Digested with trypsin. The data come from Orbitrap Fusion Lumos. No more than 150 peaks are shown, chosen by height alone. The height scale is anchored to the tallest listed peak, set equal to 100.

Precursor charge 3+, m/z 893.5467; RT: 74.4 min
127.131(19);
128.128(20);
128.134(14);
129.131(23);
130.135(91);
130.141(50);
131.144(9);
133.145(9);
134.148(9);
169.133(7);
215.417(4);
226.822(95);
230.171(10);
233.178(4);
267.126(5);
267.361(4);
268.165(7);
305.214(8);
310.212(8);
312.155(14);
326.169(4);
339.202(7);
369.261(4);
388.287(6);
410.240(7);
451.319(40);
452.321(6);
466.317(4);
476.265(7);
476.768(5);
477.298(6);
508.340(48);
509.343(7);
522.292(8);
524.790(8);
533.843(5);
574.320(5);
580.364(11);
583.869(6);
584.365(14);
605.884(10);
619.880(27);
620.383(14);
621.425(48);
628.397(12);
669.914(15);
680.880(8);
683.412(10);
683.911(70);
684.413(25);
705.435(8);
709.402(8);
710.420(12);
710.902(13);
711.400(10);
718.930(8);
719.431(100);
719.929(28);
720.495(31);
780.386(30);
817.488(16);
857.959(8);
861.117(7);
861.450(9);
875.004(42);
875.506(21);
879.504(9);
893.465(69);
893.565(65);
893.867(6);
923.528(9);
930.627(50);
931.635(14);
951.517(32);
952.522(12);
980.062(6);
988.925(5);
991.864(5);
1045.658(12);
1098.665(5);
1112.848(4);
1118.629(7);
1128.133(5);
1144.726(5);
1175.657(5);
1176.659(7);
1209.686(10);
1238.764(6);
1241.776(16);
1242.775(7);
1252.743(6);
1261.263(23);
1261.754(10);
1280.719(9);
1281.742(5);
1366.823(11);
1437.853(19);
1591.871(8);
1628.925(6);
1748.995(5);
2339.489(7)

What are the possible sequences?
(+304.21)-SK(+304.21)Q(+0.98)LTAQAPVDPIVLGK(+304.21)
Confidence: probable

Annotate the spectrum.
* 127.131 = tag reporter
* 128.128 = tag reporter
* 128.134 = tag reporter
* 129.131 = tag reporter
* 130.135 = tag reporter
* 130.141 = tag reporter
* 131.144 = tag reporter
* 133.145 = tag reporter
* 134.148 = tag reporter
* 268.165 = internal APV
* 305.214 = tag ion
* 310.212 = internal PIV
* 312.155 = internal PVD
* 326.169 = internal DPI
* 451.319 = y1
* 452.321 = y1 isotope
* 477.298 = b3 2+
* 508.340 = y2
* 509.343 = y2 isotope
* 522.292 = internal PVDPI
* 533.843 = b4 2+
* 584.365 = b5 2+
* 619.880 = b6 2+
* 620.383 = b6 2+ isotope
* 621.425 = y3
* 683.911 = b7 2+
* 684.413 = b7 2+ isotope
* 710.420 = b8-H2O 2+
* 719.431 = b8 2+
* 719.929 = b8 2+ isotope
* 720.495 = y4
* 817.488 = b10 2+
* 875.004 = b11 2+
* 875.506 = b11 2+ isotope
* 923.528 = b12 2+
* 930.627 = y6
* 931.635 = y6 isotope
* 980.062 = b13 2+
* 1045.658 = y7
* 1144.726 = y8
* 1238.764 = b6
* 1241.776 = y9
* 1242.775 = y9 isotope
* 1366.823 = b7
* 1437.853 = b8
* 1748.995 = b11

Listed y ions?
y1, y2, y3, y4, y6, y7, y8 and y9.

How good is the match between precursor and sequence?
The theoretical m/z is 893.5473, which gives an error of -0.6 ppm.